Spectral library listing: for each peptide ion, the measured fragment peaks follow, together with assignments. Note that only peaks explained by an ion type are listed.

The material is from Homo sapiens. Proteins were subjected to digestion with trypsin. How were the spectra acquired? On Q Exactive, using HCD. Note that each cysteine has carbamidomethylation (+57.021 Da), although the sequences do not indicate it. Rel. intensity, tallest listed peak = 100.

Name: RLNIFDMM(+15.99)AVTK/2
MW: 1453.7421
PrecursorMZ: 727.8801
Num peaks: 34
104.053 6 immonium M
120.081 17 immonium F
129.102 30 y1-H2O
130.086 11 y1-NH3
147.113 22 y1
171.113 4 AV internal
173.128 3 VT-CO internal
201.123 7 VT internal
230.150 9 y2-H2O
248.160 40 y2
347.228 8 y3
418.267 5 y4
445.731 6 b7^2
497.318 5 b4
519.248 14 b8^2
554.764 3 b9^2
632.342 6 y6-CH4SO
644.388 5 b5
654.822 3 b11^2
695.878 100 p-CH4SO^2
718.872 5 p-H2O^2
719.368 6 p-NH3^2
759.414 41 b6
890.454 23 b7
973.490 8 b8-CH4SO
1037.488 10 b8
1044.528 21 b9-CH4SO
1080.535 7 a9
1108.525 21 b9
1143.596 20 b10-CH4SO
1179.597 10 a10
1207.593 13 b10
1244.647 6 b11-CH4SO
1308.637 6 b11
Posterior probability: 0.99

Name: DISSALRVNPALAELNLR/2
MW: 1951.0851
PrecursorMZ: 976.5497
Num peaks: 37
175.119 32 y1
201.123 11 a2
229.119 6 b2
271.177 6 y2-NH3
288.203 5 y2
385.218 7 y3-NH3
456.209 9 b5-H2O
474.219 6 b5
515.329 30 y4
562.806 5 b11^2
619.348 6 b12^2
654.866 5 b13^2
715.409 8 y6
726.376 4 b7-NH3
743.404 10 b7
828.492 5 y7
842.475 4 b8
910.529 4 y17-NH3^2
919.035 100 y17^2
956.517 16 b9
967.543 24 p-H2O^2
968.040 52 p-NH3^2
996.582 29 y9
1110.625 23 y10
1124.604 8 b11
1209.695 22 y11
1237.687 10 b12
1308.733 7 b13
1348.777 7 y12-NH3
1409.783 5 a14
1437.768 22 b14
1461.861 5 y13-NH3
1550.853 5 b15
1664.897 5 b16
1749.980 6 a17
1777.981 7 b17
1778.988 9 b17 M+1
Posterior probability: 0.99